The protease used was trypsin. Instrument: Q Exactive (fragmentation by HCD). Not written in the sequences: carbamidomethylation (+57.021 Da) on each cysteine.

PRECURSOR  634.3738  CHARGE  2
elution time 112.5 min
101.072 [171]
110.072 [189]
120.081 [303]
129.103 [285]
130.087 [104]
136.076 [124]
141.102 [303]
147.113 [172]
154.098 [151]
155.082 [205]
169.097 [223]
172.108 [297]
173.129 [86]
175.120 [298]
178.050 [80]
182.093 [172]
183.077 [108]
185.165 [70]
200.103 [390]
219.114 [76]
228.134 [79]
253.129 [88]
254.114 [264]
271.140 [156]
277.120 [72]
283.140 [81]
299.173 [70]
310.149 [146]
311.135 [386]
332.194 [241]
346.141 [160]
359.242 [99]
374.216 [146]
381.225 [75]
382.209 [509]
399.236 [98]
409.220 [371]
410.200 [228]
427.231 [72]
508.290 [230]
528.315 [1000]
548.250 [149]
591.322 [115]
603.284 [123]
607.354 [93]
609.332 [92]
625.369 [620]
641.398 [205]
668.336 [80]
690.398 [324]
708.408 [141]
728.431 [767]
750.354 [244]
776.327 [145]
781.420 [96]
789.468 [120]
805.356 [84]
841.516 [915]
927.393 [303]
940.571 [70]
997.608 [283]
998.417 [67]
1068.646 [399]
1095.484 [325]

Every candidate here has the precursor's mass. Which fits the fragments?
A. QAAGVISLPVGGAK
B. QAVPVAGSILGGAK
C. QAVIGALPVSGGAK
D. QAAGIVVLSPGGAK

QAAGVISLPVGGAK, choice A. A count of matched b and y ions gives 11 for A, 5 for B, 6 for C and 8 for D.

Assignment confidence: 99%
Peak annotations: 147.113 y1+ +K, 332.194 y4+ +GGA, 528.315 y6+ +PV, 641.398 y7+ +L, 728.431 y8+ +S, 841.516 y9+ +I, 997.608 y11+ +GV, 1068.646 y12+ +A, 200.103 b2+ +QA, 271.140 b3+ +A, 427.231 b5+ +GV, 129.103 y1-H2O+, 130.087 y1-NH3+, 182.093 b2-H2O+, 183.077 b2-NH3+, 253.129 b3-H2O+, 254.114 b3-NH3+, 310.149 b4-H2O+, 311.135 b4-NH3+, 409.220 b5-H2O+, 410.200 b5-NH3+, 609.332 b7-H2O+, 101.072 a1+, 172.108 a2+, 399.236 a5+, 625.369 parent-H2O++, 228.134 internal AGV, 299.173 internal AAGV, 382.209 internal PVGGA